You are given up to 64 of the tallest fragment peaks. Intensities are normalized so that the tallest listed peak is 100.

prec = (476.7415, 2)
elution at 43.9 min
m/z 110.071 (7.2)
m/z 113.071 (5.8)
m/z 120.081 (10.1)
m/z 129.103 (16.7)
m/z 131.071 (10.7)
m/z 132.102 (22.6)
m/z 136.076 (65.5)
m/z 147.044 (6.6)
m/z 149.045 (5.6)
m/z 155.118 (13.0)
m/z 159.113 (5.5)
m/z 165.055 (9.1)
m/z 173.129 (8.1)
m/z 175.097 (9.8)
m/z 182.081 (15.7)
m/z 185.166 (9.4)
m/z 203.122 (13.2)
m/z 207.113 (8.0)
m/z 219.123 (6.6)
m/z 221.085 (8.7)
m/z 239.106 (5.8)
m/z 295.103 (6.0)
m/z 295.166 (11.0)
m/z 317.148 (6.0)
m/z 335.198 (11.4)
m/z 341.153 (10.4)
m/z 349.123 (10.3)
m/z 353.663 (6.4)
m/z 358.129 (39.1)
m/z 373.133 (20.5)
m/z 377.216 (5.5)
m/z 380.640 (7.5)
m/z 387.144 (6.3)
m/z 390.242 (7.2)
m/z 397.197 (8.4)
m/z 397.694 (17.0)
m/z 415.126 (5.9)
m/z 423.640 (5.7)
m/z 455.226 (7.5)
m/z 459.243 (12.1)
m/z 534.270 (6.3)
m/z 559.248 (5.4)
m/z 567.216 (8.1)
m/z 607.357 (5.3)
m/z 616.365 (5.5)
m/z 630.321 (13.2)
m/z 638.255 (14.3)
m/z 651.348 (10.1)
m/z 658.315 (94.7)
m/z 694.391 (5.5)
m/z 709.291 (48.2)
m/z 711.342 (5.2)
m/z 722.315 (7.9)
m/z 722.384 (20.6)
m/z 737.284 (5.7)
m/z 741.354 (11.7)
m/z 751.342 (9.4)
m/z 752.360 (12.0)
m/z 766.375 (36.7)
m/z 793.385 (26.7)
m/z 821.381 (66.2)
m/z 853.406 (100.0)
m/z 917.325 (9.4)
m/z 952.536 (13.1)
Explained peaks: y1 132.102 | y2 295.166 | y5 651.348 | y6 766.375 | y7 853.406 | b6 658.315 | b7 821.381 | a2 159.113 | a6 630.321 | a7 793.385 | immonium Y 136.076
Assignment: VSDRAEYL
Confidence: 99%
Chemical formula: C41H65N11O15
Error: +2.4 ppm
Cleavages seen: 5 of 7
Species: Homo sapiens
Observed mass: 951.468 Da
Order not fixed by the main ion series: R4-E6

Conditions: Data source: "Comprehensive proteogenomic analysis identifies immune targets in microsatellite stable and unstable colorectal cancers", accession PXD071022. Organism(s): Homo sapiens. The sample: material: primary tumor tissue (colon); clinical group: colorectal adenocarcinoma; extract: HLA class I peptides (W6/32 immunoprecipitation). Take into account that no protease digestion was applied to these peptides. Spectra from Orbitrap Ascend.